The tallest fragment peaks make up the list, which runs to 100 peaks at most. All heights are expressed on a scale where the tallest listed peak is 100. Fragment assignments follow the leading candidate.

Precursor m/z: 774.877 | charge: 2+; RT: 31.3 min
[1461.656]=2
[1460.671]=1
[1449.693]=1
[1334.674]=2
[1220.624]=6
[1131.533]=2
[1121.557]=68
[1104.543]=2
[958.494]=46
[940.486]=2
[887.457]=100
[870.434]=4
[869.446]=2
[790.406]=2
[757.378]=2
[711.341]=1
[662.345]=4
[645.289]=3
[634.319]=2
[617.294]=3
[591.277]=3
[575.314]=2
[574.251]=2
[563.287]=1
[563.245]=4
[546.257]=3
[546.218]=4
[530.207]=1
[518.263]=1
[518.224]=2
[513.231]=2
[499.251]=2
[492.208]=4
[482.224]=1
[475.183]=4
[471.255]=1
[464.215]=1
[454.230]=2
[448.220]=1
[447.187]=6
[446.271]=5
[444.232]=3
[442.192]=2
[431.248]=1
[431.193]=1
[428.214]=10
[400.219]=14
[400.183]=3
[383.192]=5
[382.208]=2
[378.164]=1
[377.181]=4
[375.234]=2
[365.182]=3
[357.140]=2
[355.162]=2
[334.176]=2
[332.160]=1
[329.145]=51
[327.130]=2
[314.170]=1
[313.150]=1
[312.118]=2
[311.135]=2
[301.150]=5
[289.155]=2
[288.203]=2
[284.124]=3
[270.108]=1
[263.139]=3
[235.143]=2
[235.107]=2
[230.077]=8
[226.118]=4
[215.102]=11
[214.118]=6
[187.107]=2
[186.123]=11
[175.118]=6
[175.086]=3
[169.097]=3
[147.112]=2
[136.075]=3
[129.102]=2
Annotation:
175.118,y1 +R
288.203,y2 +L
375.234,y3 +S
446.271,y4 +A
575.314,y5 +E
662.345,y6 +S
790.406,y7 +Q
887.457,y8 +P
444.232,y8 2+
958.494,y9 +A
1121.557,y10 +Y
1220.624,y11 +V
1334.674,y12 +N
1449.693,y13 +D
215.102,b2 +VD
329.145,b3 +N
428.214,b4 +V
591.277,b5 +Y
869.446,y8-H2O
870.434,y8-NH3
940.486,y9-H2O
311.135,b3-H2O
312.118,b3-NH3
574.251,b5-NH3
645.289,b6-NH3
187.107,a2
301.150,a3
400.219,a4
169.097,int(AP)
186.123,int(NV-CO)
214.118,int(NV)
226.118,int(PQ)
230.077,int(DN)
235.107,int(YA)
235.143,int(VY-CO)
263.139,int(VY)
313.150,int(PQS)
332.160,int(YAP)
334.176,int(VYA)
377.181,int(NVY)
442.192,int(PQSE)
448.220,int(NVYA)
492.208,int(DNVY)
513.231,int(PQSEA)
136.075,immonium Y
Peptide: VDNVYAPQSEASLR [90%]
Formula: C66H105N19O24; Cleavages seen: 13 of 13

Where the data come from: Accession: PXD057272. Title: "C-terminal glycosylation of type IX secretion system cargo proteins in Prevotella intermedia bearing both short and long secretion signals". The sample material stems from Prevotella intermedia ATCC 25611 = DSM 20706. Conditions of this sample: strain: ATCC 25611; medium: brain-heart infusion and tryptic soy broth with hemin, vitamin K and cysteine; time: 24 h growth. The digesting enzyme was trypsin. Measured on Orbitrap Fusion Lumos.